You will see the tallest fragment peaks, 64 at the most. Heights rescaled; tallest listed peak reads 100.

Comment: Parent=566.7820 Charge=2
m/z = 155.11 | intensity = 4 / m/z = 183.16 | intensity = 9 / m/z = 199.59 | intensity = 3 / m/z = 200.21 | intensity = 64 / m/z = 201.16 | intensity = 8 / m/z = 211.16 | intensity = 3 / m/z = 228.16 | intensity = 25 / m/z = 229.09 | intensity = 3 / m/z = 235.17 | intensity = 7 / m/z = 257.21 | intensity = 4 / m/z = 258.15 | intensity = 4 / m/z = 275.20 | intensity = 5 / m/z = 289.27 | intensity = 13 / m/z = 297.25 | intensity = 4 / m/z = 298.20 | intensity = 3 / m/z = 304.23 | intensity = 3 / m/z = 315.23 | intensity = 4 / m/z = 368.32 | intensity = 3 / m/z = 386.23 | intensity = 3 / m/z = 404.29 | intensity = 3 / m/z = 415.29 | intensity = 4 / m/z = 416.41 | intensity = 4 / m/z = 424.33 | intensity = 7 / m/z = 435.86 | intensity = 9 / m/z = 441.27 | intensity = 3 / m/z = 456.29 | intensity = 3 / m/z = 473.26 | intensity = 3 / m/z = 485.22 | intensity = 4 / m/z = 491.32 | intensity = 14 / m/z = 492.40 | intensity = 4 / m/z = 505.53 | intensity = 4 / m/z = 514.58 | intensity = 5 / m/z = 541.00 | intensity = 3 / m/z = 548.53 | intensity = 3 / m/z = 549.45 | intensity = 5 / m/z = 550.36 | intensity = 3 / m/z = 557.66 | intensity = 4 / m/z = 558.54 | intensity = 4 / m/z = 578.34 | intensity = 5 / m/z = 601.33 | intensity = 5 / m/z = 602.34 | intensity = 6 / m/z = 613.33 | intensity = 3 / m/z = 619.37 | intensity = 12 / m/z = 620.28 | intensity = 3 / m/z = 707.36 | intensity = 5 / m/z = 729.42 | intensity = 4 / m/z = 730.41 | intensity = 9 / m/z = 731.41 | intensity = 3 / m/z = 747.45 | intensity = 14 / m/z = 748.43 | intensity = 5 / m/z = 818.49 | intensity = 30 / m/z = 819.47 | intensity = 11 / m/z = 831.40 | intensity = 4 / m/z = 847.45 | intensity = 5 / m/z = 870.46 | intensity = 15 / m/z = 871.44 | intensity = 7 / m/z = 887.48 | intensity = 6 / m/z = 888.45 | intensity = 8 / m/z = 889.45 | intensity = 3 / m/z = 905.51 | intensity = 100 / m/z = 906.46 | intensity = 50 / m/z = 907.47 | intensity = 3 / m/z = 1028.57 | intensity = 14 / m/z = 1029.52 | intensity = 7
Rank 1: NLSAQQSEQK
ID confidence: 0.99
Close rivals: none
Mods: none
Chemical formula: C45H77N15O19
Theoretical neutral mass: 1131.5520 Da
Precursor mass error: -2.3 ppm
Cleavages seen: 7 of 9
Measured neutral mass: 1131.549 Da
What each peak is:
905.51,y8
200.21,a2
906.46,y8 isotope
818.49,y7
228.16,b2
491.32,y4
747.45,y6
619.37,y5
819.47,y7 isotope
730.41,y6-NH3
888.45,y8-NH3
602.34,y5-NH3
887.48,y8-H2O
601.33,y5-H2O
748.43,y6 isotope
275.20,y2
297.25,b3-H2O
492.40,y4 isotope
315.23,b3
257.21,y2-H2O
404.29,y3
211.16,b2-NH3
620.28,y5 isotope
473.26,y4-H2O
889.45,y8-NH3 isotope
731.41,y6-NH3 isotope
368.32,b4-H2O

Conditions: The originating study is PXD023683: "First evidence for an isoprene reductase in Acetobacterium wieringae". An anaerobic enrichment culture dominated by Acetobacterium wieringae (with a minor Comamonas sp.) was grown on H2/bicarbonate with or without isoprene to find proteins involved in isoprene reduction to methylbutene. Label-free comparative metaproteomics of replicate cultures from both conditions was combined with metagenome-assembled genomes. The sample: organism: enrichment culture (Acetobacterium wieringae and Comamonas sp.); material: cells; medium: H2/bicarbonate minimal medium; treatment: no isoprene; time: 10 days. Enzyme: trypsin. Acquisition details: instrument Orbitrap Fusion Lumos, fragmentation HCD. The fragment scans are low resolution (about ±0.5 m/z).